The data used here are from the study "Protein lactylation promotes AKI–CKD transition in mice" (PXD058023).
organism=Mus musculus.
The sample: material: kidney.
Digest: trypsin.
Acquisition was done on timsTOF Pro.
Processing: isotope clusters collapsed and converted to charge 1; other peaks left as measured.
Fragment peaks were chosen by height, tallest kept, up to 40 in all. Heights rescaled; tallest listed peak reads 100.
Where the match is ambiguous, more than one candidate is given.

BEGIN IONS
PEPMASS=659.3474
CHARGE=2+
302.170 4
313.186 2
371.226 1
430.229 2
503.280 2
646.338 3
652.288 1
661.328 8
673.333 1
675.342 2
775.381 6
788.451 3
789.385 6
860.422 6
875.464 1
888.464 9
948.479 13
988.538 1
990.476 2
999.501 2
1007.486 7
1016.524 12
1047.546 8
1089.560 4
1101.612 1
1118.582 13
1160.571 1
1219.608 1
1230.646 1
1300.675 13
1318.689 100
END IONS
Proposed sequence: SK[hydroxyisobutyryl]QLEEDIAAK
Estimated confidence: 0.90
Calculated mass: 1316.6824 Da
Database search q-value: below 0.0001
From protein: Tropomyosin 1, alpha (Tpm1, F8WID5)
Protein positions: 36-46
Order not fixed by the main ion series: E6-K11
Fragment assignments: 302.17 b(2); 430.23 b(3); 646.34 y(6); 775.38 y(7); 888.46 y(8); 999.50 y(9)-NH3; 1016.52 y(9); 1230.65 y(10)